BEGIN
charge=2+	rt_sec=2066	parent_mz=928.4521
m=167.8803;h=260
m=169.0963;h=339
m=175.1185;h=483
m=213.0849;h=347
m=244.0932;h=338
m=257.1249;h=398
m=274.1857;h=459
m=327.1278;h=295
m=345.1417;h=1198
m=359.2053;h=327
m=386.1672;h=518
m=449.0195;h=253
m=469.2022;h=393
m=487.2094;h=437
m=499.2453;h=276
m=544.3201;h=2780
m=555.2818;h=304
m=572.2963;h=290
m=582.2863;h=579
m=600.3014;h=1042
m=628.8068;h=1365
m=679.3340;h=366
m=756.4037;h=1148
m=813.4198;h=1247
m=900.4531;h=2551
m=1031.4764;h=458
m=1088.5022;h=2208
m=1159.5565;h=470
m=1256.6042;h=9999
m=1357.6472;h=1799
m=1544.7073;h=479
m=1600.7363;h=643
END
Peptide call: AAIGGETPAGMSGPDGNVVR, secure, 99%
Mods: none | Molecular formula: C76H126N24O28S | Theoretical neutral mass: 1854.8894 Da | Mass error: +0.1 ppm | Explained intensity: 91% | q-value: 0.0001 | Protein match: Uncharacterized protein (TGGT1_240060, S7W054) | Location: 629-648 | Taxon: Toxoplasma gondii | Precursor neutral mass: 1854.890 Da
Fragment annotation:
m/z 1256.6042: y13
m/z 544.3201: y5
m/z 900.4531: y9
m/z 1088.5022: y11
m/z 1357.6472: y14
m/z 628.8068: y13 2+
m/z 813.4198: y8
m/z 345.1417: internal GGET
m/z 756.4037: y7
m/z 600.3014: b7
m/z 1600.7363: y17
m/z 582.2863: b7-H2O
m/z 386.1672: internal DGNV
m/z 175.1185: y1
m/z 1159.5565: y12
m/z 274.1857: y2
m/z 1031.4764: y10
m/z 679.3340: y14 2+
m/z 213.0849: internal PD
m/z 169.0963: internal PA
m/z 244.0932: internal GGE
m/z 327.1278: internal GPDG
m/z 499.2453: b6

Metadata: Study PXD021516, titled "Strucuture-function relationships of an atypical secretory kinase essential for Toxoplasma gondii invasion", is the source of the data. Sample organism: Toxoplasma gondii GT1. The proteins had been digested by trypsin. Mass spectrometer: Q Exactive Plus.